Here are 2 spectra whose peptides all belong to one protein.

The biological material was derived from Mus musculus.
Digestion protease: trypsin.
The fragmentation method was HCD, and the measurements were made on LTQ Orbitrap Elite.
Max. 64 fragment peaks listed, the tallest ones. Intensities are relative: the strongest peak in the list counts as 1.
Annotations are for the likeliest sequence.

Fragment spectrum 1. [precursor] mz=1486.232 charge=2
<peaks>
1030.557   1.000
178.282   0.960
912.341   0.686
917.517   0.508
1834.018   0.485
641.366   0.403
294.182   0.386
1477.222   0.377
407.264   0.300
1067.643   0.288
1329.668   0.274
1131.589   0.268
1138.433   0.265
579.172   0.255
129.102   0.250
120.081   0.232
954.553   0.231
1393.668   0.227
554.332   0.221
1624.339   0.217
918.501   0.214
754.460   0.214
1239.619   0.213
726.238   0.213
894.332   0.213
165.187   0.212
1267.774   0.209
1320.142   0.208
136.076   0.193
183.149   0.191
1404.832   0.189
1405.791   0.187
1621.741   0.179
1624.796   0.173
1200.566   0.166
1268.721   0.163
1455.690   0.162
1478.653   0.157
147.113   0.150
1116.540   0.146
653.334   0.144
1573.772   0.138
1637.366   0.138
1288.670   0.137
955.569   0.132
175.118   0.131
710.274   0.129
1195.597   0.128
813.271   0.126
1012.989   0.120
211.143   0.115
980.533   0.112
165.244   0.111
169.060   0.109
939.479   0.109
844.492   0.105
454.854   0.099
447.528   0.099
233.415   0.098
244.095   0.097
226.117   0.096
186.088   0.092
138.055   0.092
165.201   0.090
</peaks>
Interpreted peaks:
- y18++, 1030.557
- b8, 912.341
- y16++, 917.517
- y16, 1834.018
- y5, 641.366
- y2, 294.182
- p-H2O++, 1477.222
- y3, 407.264
- y9, 1067.643
- y20++, 1131.589
- b10, 1138.433
- y1-H2O, 129.102
- F immonium, 120.081
- y8, 954.553
- y4, 554.332
- y6, 754.460
- y22++, 1239.619
- b8-H2O, 894.332
- y11, 1267.774
- y12, 1404.832
- b22-H2O++, 1200.566
- y1, 147.113
- b6, 710.274
- internal PQ, 226.117
- internal QG, 186.088
Interpretation: VSFC[Carbamidomethyl]TDSDPEPQGFHTVLSLLSFLFK, almost certain, 99%

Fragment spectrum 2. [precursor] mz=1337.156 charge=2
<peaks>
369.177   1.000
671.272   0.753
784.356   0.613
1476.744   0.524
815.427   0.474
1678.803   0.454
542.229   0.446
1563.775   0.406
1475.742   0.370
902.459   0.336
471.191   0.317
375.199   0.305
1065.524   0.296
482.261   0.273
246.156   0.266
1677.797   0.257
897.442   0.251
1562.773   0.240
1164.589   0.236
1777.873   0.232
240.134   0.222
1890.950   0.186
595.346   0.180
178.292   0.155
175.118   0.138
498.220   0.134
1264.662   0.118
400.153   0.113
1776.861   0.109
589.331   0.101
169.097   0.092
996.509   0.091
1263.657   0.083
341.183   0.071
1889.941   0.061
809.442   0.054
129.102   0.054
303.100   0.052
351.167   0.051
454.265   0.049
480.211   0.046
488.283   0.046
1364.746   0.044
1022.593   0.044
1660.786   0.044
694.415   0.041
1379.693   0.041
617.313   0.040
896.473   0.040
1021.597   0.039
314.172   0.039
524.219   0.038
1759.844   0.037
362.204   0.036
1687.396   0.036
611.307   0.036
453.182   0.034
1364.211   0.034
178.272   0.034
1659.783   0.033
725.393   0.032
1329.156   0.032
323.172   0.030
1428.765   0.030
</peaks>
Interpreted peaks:
- internal EPAA, 369.177
- b6, 671.272
- b7, 784.356
- y13 13C, 1476.744
- y7, 815.427
- y15 13C, 1678.803
- b5, 542.229
- y14 13C, 1563.775
- y13, 1475.742
- y8, 902.459
- b4, 471.191
- y3, 375.199
- y9, 1065.524
- internal PAAEI, 482.261
- y2, 246.156
- y15, 1677.797
- b8, 897.442
- y14, 1562.773
- y10, 1164.589
- y16 13C, 1777.873
- internal PAA, 240.134
- internal PAAEIL, 595.346
- y1, 175.118
- y11 13C, 1264.662
- b3, 400.153
- y16, 1776.861
- y5, 589.331
- internal PA, 169.097
- b9, 996.509
- y11, 1263.657
- y17, 1889.941
- b2, 303.100
- y4, 488.283
- y15-NH3, 1660.786
- internal AEI, 314.172
- b5-H2O, 524.219
- y16-NH3, 1759.844
- b4-H2O, 453.182
- y15-H2O, 1659.783
Interpretation: [Acetyl]-MEPAAEILVDSPDVVYSPETIEAR, almost certain, 99%

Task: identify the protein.
Inositol-3-phosphate synthase 1 (Isyna1, Q9JHU9).

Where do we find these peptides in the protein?
MEPAAEILVDSPDVVYSPETIEAR (1-24), VSFCTDSDPEPQGFHTVLSLLSFLFK (440-465).

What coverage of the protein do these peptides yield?
The peptides include 50 of the 557 residues of the protein (9%).